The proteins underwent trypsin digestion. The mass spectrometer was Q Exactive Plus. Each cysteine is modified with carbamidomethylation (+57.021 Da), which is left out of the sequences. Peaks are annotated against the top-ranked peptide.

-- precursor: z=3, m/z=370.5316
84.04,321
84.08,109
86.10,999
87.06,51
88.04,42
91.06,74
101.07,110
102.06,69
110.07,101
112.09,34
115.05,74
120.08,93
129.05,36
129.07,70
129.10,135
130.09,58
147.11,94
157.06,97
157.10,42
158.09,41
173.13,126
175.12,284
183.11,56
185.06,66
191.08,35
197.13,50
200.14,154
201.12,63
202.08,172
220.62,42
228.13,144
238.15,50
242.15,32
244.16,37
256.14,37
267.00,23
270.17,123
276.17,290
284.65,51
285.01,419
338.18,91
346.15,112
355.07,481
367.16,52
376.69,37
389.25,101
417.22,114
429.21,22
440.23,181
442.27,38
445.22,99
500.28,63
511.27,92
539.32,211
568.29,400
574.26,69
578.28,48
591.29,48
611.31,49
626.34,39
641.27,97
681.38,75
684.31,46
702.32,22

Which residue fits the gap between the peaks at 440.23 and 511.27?
The gap is 71.04, which matches alanine (A), residue mass 71.04.

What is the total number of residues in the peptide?
Number of residues: 11.

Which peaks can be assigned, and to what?
175.12 (y1 +R); 440.23 (y4 +AGH); 220.62 (y4(2+)); 511.27 (y5 +A); 256.14 (y5(2+)); 568.29 (y6 +G); 284.65 (y6(2+)); 681.38 (y7 +I); 202.08 (b2 +SN); 429.21 (b4 +LN); 158.09 (y1-NH3); 185.06 (b2-NH3); 242.15 (int(IGA)); 86.10 (imm. L/I); 87.06 (imm. N); 110.07 (imm. H); 112.09 (imm. R-NH3)

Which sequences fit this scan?
SNLNIGAAGHR
Conf.: very strong, 99%

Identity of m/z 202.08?
Ion b2 is the peak at m/z 202.08: the first 2 residues (SN), charge 1+.

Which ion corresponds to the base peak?
The signal at m/z 86.10 is annotated imm. L/I: the immonium ion of leucine or isoleucine.

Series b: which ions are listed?
b2 and b4.